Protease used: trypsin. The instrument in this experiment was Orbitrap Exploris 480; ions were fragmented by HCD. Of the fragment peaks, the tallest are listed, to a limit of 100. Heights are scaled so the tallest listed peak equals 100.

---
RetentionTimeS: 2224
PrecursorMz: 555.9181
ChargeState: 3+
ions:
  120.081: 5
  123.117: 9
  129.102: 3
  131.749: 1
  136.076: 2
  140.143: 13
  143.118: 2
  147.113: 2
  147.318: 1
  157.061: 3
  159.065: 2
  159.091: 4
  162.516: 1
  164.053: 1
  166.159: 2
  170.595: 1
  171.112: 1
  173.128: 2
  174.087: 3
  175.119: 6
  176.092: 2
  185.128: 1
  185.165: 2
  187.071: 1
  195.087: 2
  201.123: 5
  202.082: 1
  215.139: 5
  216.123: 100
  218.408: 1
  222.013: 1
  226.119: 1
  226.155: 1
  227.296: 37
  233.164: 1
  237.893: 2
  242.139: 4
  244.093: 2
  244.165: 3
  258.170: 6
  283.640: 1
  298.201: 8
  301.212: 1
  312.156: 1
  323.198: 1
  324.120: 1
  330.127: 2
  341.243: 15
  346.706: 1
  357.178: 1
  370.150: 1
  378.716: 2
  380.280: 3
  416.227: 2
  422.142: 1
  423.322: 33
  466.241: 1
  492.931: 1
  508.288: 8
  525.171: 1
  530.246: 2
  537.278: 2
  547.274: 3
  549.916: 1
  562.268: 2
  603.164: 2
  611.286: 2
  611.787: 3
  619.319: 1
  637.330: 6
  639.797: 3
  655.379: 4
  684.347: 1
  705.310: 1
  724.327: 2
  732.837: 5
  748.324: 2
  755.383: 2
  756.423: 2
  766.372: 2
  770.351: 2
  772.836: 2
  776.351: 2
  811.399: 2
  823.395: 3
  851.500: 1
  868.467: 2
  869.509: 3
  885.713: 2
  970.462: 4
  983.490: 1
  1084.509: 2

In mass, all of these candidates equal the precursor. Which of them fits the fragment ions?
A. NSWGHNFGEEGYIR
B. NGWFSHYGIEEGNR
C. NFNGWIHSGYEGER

The answer is NSWGHNFGEEGYIR, option A.

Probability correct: 0.99
Ions assigned: [(120.08, "imm F"), (136.08, "imm Y"), (159.09, "imm W"), (174.09, "a2"), (175.12, "y1"), (202.08, "b2"), (370.15, "b3-18"), (508.29, "y4"), (549.92, "p-18^3+"), (611.29, "y10^2+"), (611.79, "y10^2+ 13C"), (619.32, "y5-18"), (637.33, "y5"), (639.80, "y11^2+"), (724.33, "y12-17^2+"), (732.84, "y12^2+"), (766.37, "y6"), (776.35, "y13^2+"), (823.40, "y7"), (970.46, "y8"), (1084.51, "y9")]